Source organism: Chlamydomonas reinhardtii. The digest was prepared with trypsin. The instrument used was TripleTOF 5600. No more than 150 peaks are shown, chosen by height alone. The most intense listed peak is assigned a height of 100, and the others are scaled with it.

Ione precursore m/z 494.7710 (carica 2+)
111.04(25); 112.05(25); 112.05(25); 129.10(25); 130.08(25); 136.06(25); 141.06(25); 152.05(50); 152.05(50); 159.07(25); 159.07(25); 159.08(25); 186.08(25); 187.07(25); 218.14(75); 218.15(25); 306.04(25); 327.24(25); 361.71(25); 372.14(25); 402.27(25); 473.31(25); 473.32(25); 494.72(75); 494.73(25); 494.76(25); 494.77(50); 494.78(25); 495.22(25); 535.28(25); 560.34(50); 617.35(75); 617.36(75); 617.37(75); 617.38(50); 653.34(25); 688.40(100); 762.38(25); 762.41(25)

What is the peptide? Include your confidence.
DANAGSAAIAK - 90%

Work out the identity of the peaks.
  402.27 y4
  473.31 y5
  560.34 y6
  617.36 y7
  688.40 y8
  130.08 y1-17
  159.08 a2

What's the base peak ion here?
The signal at m/z 688.40 corresponds to y8, namely the last 8 residues (AGSAAIAK), charge 1+.

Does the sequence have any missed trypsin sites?
No.